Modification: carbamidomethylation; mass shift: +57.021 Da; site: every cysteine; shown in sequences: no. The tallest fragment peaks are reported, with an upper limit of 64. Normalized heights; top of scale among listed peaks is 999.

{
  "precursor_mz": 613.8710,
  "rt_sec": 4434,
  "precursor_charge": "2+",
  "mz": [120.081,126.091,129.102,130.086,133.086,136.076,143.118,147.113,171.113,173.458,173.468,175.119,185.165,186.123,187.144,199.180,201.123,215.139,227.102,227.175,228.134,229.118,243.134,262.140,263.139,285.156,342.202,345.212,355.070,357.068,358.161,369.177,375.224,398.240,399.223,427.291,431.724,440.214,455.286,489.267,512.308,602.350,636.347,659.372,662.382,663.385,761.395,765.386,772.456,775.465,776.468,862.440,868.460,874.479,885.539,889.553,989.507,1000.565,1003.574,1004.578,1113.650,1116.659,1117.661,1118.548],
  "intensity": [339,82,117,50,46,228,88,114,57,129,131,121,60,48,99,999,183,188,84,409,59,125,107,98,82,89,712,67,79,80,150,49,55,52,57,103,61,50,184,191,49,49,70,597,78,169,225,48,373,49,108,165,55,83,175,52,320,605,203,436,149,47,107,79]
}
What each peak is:
y1 147.11
y2 262.14
y3 375.22
y4 489.27
y5 602.35
y6 659.37
y7 772.46
y8 885.54
y9 1000.57
y10 1113.65
b2 227.18
b3 342.20
b4 455.29
y1-H2O 129.10
y1-NH3 130.09
a2 199.18
a4 427.29
internal LG-CO 143.12
internal LG 171.11
internal LD-CO 201.12
internal IN 228.13
internal LD 229.12
internal GIN 285.16
internal LGIN 398.24
internal DLLG 399.22
Leading candidate: ILDLLGINLDK
Match confidence: 99%
Alternatives: none
PTMs: none | Chemical formula: C56H99N13O17 | Precursor error: -0.6 ppm | Share of listed intensity explained: 55% | Order not fixed by the main ion series: none

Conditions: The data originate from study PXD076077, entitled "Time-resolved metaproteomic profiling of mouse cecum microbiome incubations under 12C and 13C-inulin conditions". The protease used was trypsin. Acquisition details: instrument Orbitrap Fusion, fragmentation HCD.